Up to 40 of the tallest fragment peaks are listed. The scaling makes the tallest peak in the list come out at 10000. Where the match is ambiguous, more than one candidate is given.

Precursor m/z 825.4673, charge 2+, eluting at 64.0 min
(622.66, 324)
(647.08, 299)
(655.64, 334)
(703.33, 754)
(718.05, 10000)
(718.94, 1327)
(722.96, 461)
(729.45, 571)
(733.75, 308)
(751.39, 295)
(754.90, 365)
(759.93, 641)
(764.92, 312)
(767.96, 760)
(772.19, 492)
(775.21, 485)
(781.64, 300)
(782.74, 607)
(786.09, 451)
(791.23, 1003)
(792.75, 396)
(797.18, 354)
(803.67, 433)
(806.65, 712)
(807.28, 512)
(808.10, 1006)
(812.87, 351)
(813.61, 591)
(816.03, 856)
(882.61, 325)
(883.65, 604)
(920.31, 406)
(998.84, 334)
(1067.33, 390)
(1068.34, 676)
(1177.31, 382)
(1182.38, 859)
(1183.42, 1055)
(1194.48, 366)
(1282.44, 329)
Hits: {"NKIIIAETWLSSFK": "90%"}
Modified residues: none
Elemental formula: C78H124N18O21
Calculated monoisotopic mass: 1648.9188 Da
Cleavages seen: 2 of 13
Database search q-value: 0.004
Neutral mass: 1648.920 Da
Order not fixed by the main ion series: N1-T8, W9-L10, S11-K14
Peak labels: 816.03 is prec-H2O 2+ | 883.65 is b8 | 1182.38 is b10

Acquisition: The digesting enzyme was trypsin. MS2 spectra: CID, acquired on Orbitrap Fusion. Fragment masses are of low resolution, good to about 0.5 m/z.